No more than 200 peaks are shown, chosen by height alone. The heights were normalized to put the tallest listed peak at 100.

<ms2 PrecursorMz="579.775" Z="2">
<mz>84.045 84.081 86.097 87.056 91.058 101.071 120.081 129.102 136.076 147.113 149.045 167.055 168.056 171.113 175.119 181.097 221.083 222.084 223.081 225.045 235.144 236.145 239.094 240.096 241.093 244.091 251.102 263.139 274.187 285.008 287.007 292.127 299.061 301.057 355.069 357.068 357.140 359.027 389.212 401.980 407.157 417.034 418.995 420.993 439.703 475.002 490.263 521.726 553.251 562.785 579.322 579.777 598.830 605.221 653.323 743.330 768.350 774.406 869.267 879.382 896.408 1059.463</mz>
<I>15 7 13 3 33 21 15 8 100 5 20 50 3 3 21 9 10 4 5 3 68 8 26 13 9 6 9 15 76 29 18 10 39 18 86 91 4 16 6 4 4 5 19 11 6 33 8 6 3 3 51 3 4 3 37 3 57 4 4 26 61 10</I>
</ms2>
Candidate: VYQDYTDVR
Probability: 99%
Elemental formula: C51H75N13O18
Calculated monoisotopic mass: 1157.5353 Da
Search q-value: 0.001
Measured neutral mass: 1157.535 Da
Specificity: one end was not made by the enzyme
Interpreted peaks: 136.076: immonium Y, 274.187: y2, 235.144: a2, 896.408: y7, 768.350: y6, 653.323: y5, 879.382: y7-NH3, 175.119: y1, 101.071: immonium Q, 263.139: b2, 84.045: immonium Q-NH3, 292.127: int. YQ, 1059.463: y8, 490.263: y4, 236.145: a2 iso1, 521.726: y8-NH3(2+), 389.212: y3, 439.703: y7-H2O(2+), 244.091: int. QD, 407.157: int. YQD, 579.777: prec(2+)

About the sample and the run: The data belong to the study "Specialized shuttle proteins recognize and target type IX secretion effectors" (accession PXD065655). The specimen is from Flavobacterium johnsoniae. The sample: strain: CJ1827 (streptomycin-resistant derivative of ATCC 17061); material: cell lysate; medium: Casitone Yeast Extract (CYE); extract: anti-GFP co-immunoprecipitation after DSSO cross-linking. For digestion, trypsin was used. Source instrument: Q Exactive Plus. The software merged each recognised isotope cluster into one peak at charge 1.